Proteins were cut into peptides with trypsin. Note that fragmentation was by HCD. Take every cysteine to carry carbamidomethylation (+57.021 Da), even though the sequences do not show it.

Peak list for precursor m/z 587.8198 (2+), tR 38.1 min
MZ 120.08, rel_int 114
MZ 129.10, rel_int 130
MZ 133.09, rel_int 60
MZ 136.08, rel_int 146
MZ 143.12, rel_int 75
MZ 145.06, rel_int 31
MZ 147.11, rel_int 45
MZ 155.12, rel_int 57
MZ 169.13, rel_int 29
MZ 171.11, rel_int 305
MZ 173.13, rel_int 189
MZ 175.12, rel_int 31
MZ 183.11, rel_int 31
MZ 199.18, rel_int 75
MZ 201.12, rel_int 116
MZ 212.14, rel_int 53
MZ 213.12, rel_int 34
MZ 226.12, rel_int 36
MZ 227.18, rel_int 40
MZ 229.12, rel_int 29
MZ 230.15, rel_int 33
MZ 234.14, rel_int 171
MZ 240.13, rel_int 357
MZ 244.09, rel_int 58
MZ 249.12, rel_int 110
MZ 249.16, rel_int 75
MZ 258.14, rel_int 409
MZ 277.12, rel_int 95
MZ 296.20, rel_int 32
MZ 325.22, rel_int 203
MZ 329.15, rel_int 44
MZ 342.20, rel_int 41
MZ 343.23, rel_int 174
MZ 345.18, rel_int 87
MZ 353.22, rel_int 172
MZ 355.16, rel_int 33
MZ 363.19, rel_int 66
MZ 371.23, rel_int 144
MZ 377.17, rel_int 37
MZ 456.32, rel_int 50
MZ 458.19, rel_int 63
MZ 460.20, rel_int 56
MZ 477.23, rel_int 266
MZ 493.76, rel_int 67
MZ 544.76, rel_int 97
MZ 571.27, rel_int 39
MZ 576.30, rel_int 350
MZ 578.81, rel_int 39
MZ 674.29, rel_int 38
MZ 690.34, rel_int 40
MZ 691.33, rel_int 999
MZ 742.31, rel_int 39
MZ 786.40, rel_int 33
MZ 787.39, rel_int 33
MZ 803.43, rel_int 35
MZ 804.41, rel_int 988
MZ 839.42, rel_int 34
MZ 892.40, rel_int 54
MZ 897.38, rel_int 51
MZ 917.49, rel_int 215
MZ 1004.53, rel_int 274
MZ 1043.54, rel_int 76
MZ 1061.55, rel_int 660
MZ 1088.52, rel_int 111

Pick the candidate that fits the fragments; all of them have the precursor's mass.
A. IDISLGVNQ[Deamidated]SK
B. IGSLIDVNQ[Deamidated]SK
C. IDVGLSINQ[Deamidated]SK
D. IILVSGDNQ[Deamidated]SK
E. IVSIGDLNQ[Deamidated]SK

Best fit: B

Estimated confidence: 0.98
Peak identities:
147.11: y1 +K
234.14: y2 +S
363.19: y3 +Q[Deamidated]
477.23: y4 +N
576.30: y5 +V
691.33: y6 +D
804.41: y7 +I
917.49: y8 +L
1004.53: y9 +S
1061.55: y10 +G
171.11: b2 +IG
258.14: b3 +S
371.23: b4 +L
129.10: y1-H2O
345.18: y3-H2O
460.20: y4-NH3
674.29: y6-NH3
786.40: y7-H2O
787.39: y7-NH3
493.76: y9-H2O++
1043.54: y10-H2O
240.13: b3-H2O
353.22: b4-H2O
143.12: a2
230.15: a3
343.23: a4
578.81: prec-H2O++
145.06: GS internal
173.13: SL-CO internal
183.11: SL-H2O internal
199.18: LI-CO internal
201.12: SL internal
227.18: LI internal
229.12: ID internal
244.09: NQ[Deamidated] internal
329.15: DVN internal
342.20: LID internal
458.19: DVNQ[Deamidated] internal